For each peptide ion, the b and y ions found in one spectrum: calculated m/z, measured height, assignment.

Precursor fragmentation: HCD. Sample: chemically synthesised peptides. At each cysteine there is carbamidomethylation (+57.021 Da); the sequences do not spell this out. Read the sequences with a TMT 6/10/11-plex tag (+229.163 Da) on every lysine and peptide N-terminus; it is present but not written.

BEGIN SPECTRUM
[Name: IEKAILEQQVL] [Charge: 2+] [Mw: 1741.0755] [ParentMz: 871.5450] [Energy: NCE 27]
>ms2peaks
343.254  20 = b(1)
359.229  20 = y(3)
472.297  20 = b(2)
487.287  20 = y(4)
507.342  30 = b(5)++
563.884  60 = b(6)++
628.405  90 = b(7)++
692.434  170 = b(8)++
729.414  10 = y(6)
756.464  710 = b(9)++
805.998  1000 = b(10)++
829.555  20 = b(3)
900.592  10 = b(4)
1013.676  40 = b(5)
1126.760  40 = b(6)
1255.803  30 = b(7)
1383.861  20 = b(8)
1399.836  10 = y(10)
END SPECTRUM

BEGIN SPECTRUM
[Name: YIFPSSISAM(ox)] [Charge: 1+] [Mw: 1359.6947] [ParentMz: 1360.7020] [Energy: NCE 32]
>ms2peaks
166.053  10 = y(1)
393.234  420 = b(1)
506.318  730 = b(2)
653.386  1000 = b(3)
708.323  90 = y(7)
750.439  40 = b(4)
837.471  160 = b(5)
855.392  40 = y(8)
924.503  320 = b(6)
1037.587  220 = b(7)
1124.619  200 = b(8)
1195.656  120 = b(9)
END SPECTRUM

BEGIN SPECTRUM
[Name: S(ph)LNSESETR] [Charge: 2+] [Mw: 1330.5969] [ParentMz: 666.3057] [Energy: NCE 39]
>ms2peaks
175.119  420 = y(1)
276.167  1000 = y(2)
397.169  120 = b(1)
405.209  30 = y(3)
492.241  290 = y(4)
621.284  50 = y(5)
624.296  60 = b(3)
708.316  90 = y(6)
711.328  10 = b(4)
822.359  130 = y(7)
840.370  20 = b(5)
935.443  130 = y(8)
1056.445  10 = b(7)
END SPECTRUM

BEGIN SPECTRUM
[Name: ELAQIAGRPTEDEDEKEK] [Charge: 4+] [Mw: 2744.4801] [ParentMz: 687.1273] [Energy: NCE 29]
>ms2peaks
359.213  150 = b(1)
376.276  270 = y(1)
431.792  150 = y(3)++
472.297  90 = b(2)
496.313  930 = y(4)++
505.318  90 = y(2)
534.822  510 = b(8)++
543.334  130 = b(3)
553.827  190 = y(5)++
559.958  60 = y(10)+++
618.348  420 = y(6)++
671.393  360 = b(4)
675.861  160 = y(7)++
698.393  90 = b(11)++
755.907  520 = b(12)++
758.737  70 = y(16)+++
784.477  130 = b(5)
790.745  90 = b(17)+++
796.432  140 = y(17)+++
820.428  100 = b(13)++
839.433  1000 = y(10)++
877.942  770 = b(14)++
942.463  80 = b(15)++
END SPECTRUM

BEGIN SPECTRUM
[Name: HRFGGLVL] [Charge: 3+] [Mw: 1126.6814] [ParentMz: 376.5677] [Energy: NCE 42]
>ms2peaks
132.102  1000 = y(1)
184.118  30 = b(1)++
231.170  70 = y(2)
262.169  200 = b(2)++
335.703  60 = b(3)++
364.214  370 = b(4)++
367.229  210 = b(1)
392.724  990 = b(5)++
449.266  90 = b(6)++
523.330  50 = b(2)
784.442  260 = b(5)
897.526  60 = b(6)
END SPECTRUM

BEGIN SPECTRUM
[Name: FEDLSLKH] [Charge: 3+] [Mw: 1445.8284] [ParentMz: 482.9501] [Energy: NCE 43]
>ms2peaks
156.077  510 = y(1)
257.171  40 = y(2)++
357.229  10 = y(4)++
377.239  130 = b(1)
506.281  210 = b(2)
513.335  190 = y(2)
621.308  1000 = b(3)
626.419  30 = y(3)
646.387  20 = b(7)++
713.451  40 = y(4)
734.392  150 = b(4)
821.424  120 = b(5)
934.508  20 = b(6)
END SPECTRUM

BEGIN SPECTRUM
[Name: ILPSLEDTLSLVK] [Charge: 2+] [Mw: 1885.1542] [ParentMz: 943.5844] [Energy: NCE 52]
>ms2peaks
343.254  1000 = b(1)
376.276  280 = y(1)
456.338  340 = b(2)
475.344  110 = y(2)
553.391  20 = b(3)
588.428  40 = y(3)
640.423  90 = b(4)
675.460  40 = y(4)
753.507  20 = b(5)
788.544  10 = y(5)
882.550  10 = b(6)
997.577  40 = b(7)
END SPECTRUM

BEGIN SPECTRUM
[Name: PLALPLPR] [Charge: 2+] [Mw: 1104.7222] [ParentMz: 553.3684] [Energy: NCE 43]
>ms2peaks
175.119  230 = y(1)
272.172  300 = y(2)
327.223  40 = b(1)
385.256  10 = y(3)
440.307  320 = b(2)
482.309  320 = y(4)
511.344  790 = b(3)
595.393  110 = y(5)
624.428  1000 = b(4)
666.430  150 = y(6)
721.481  70 = b(5)
779.514  110 = y(7)
834.565  140 = b(6)
END SPECTRUM

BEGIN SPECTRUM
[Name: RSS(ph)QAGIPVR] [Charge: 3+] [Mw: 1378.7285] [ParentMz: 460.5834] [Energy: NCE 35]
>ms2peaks
175.119  1000 = y(1)
186.124  160 = y(3)++
193.639  100 = b(1)++
237.155  140 = b(2)++
274.187  40 = y(2)
320.654  70 = b(3)++
371.240  720 = y(3)
420.202  120 = b(5)++
448.713  280 = b(6)++
484.324  90 = y(4)
505.255  270 = b(7)++
541.346  610 = y(5)
612.383  320 = y(6)
740.441  200 = y(7)
END SPECTRUM

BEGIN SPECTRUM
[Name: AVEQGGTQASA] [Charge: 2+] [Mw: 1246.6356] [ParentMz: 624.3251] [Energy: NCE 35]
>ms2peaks
177.087  424 = y(2)
400.276  394 = b(2)
529.318  849 = b(3)
657.377  970 = b(4)
714.398  667 = b(5)
771.420  1000 = b(6)
872.468  667 = b(7)
1000.526  364 = b(8)
1071.563  151 = b(9)
END SPECTRUM

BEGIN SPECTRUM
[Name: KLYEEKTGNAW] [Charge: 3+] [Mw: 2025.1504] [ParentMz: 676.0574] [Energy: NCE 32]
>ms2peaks
205.097  311 = y(1)
276.134  178 = y(2)
294.218  356 = b(1)++
350.760  356 = b(2)++
432.291  489 = b(3)++
496.813  556 = b(4)++
561.334  356 = b(5)++
587.428  178 = b(1)
700.512  111 = b(2)
739.963  511 = b(6)++
790.487  244 = b(7)++
818.997  378 = b(8)++
876.019  1000 = b(9)++
905.504  356 = y(6)
911.538  667 = b(10)++
1034.547  311 = y(7)
1121.661  133 = b(5)
1163.589  289 = y(8)
1326.653  200 = y(9)
1439.737  133 = y(10)
END SPECTRUM

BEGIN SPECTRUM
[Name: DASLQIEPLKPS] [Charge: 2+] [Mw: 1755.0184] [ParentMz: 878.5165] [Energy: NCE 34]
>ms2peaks
203.103  90 = y(2)
345.197  920 = b(1)
416.234  310 = b(2)
503.266  560 = b(3)
560.361  230 = y(3)
616.350  420 = b(4)
673.445  40 = y(4)
744.409  930 = b(5)
770.497  650 = y(5)
777.469  1000 = b(10)++
825.995  20 = b(11)++
857.493  370 = b(6)
899.540  130 = y(6)
986.536  590 = b(7)
1012.624  90 = y(7)
1083.588  50 = b(8)
1140.683  40 = y(8)
1196.672  100 = b(9)
1253.767  20 = y(9)
1340.799  20 = y(10)
1411.836  40 = y(11)
END SPECTRUM

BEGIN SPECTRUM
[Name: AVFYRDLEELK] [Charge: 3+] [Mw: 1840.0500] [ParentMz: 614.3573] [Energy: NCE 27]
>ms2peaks
301.207  170 = b(1)
376.276  510 = y(1)
400.276  160 = b(2)
433.758  300 = b(5)++
489.360  650 = y(2)
491.271  1000 = b(6)++
547.344  150 = b(3)
547.813  120 = b(7)++
612.335  820 = b(8)++
618.402  520 = y(3)
647.864  110 = y(8)++
676.856  650 = b(9)++
721.398  110 = y(9)++
733.398  150 = b(10)++
747.445  190 = y(4)
770.932  260 = y(10)++
END SPECTRUM

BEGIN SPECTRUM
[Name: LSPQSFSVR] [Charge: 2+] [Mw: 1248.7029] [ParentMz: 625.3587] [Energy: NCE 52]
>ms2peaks
175.119  880 = y(1)
274.187  120 = y(2)
343.254  510 = b(1)
361.219  90 = y(3)
430.286  1000 = b(2)
508.288  70 = y(4)
527.339  20 = b(3)
595.320  50 = y(5)
655.398  190 = b(4)
742.430  110 = b(5)
820.431  40 = y(7)
907.463  30 = y(8)
END SPECTRUM